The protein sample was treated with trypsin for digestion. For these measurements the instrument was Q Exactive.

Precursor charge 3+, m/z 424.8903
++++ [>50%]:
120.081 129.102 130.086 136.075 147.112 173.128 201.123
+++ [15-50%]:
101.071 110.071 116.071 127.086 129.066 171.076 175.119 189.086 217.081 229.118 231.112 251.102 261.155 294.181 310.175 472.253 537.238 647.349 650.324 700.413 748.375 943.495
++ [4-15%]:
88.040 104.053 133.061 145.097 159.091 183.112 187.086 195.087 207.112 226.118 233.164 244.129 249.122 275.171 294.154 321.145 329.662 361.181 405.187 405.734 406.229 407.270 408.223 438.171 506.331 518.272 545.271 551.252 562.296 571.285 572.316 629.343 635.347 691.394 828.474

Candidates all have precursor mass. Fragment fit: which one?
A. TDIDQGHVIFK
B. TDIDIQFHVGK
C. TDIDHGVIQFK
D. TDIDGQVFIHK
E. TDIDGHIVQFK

The answer is TDIDQGHVIFK, option A. Matched b and y ion counts: 9 for A, 5 for B, 6 for C, 5 for D and 7 for E.

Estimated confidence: near certain, 99%
Annotation:
- 147.112: y1
- 294.181: y2
- 407.270: y3
- 506.331: y4
- 700.413: y6
- 828.474: y7
- 943.495: y8
- 472.253: y8^2
- 217.081: b2
- 129.102: y1-H2O
- 130.086: y1-NH3
- 406.229: y7-NH3^2
- 189.086: a2
- 294.154: internal GHV
- 438.171: internal DQGH
- 88.040: immonium D
- 101.071: immonium Q
- 110.071: immonium H
- 120.081: immonium F